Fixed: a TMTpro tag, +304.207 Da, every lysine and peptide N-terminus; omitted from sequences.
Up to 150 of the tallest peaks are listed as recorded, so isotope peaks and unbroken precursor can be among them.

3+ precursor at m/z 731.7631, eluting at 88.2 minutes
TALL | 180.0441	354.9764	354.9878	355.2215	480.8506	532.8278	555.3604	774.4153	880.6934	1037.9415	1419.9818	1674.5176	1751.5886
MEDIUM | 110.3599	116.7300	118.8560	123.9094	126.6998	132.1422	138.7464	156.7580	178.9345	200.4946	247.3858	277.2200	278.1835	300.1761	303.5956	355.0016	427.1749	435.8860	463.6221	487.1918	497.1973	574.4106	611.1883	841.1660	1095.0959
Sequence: LHPGLLELLEPYLEPR - fairly high, 90%
Mods: only the fixed ones
Calculated monoisotopic mass: 2192.2530 Da
Share of listed intensity explained: 19%
Backbone bonds with an ion: 4 of 15
From protein: Torsin-3A (Tor3a, Q9ER38)
Protein positions: 228-243
Taxon: Mus musculus
Observed mass: 2192.267 Da
What each peak is:
| m/z | ion |
|---|---|
| 132.1422 | reporter |
| 278.1835 | b2²⁺ |
| 355.2215 | b4²⁺ |
| 532.8278 | b7²⁺ |
| 555.3604 | b2 |
| 774.4153 | y6 |

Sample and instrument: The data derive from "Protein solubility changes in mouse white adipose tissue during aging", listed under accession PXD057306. In terms of species, the sample is from Mus musculus. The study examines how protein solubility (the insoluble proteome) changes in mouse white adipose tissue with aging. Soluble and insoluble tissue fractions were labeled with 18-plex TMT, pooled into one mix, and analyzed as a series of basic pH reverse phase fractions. Experimental condition: run type: fraction series; material: white adipose tissue; fraction: basic pH reverse phase fraction 12. The protease used was trypsin. Mass spectrometer Q Exactive HF, fragmentation HCD.